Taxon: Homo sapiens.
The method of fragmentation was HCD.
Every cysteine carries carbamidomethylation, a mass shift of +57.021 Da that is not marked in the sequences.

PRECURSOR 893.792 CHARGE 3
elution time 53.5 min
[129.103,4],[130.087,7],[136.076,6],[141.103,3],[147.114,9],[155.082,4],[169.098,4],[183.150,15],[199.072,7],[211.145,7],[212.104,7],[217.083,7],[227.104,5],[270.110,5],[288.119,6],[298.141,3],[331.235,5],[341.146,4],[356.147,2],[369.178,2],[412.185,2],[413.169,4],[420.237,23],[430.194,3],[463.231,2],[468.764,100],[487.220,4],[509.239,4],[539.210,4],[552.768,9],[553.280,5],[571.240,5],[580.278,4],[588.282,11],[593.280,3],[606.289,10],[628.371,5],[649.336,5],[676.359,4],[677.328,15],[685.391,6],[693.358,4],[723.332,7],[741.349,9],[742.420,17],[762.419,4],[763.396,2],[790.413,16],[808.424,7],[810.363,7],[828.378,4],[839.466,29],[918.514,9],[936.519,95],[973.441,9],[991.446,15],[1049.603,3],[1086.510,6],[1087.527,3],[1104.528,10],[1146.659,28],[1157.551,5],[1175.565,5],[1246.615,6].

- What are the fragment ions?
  [(147.114, "y1"), (331.235, "y3"), (628.371, "y6"), (685.391, "y7"), (742.420, "y8"), (839.466, "y9"), (420.237, "y9(2+)"), (936.519, "y10"), (468.764, "y10(2+)"), (1049.603, "y11"), (1146.659, "y12"), (571.240, "b6"), (741.349, "b8"), (828.378, "b9"), (991.446, "b10"), (1104.528, "b11"), (1175.565, "b12"), (129.103, "y1-H2O"), (130.087, "y1-NH3"), (918.514, "y10-H2O"), (723.332, "b8-H2O"), (810.363, "b9-H2O"), (1086.510, "b11-H2O"), (1157.551, "b12-H2O"), (141.103, "int(AP-CO)"), (155.082, "int(GP)"), (169.098, "int(AP)"), (183.150, "int(PL-CO)"), (199.072, "int(SE-H2O)"), (211.145, "int(PL)"), (212.104, "int(PGG)"), (217.083, "int(SE)"), (227.104, "int(PE)"), (270.110, "int(ASE-H2O)"), (288.119, "int(ASE)"), (298.141, "int(EAP)"), (356.147, "int(PEE)"), (369.178, "int(PAEA)"), (413.169, "int(GPEE)"), (509.239, "int(PGGPAE)"), (136.076, "imm. Y")]

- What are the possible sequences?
  ASGPEEGLSYLAASEAPLPPGGPAEAIK [99%]

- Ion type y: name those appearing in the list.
  y1, y3, y6, y7, y8, y9, y10, y11 and y12.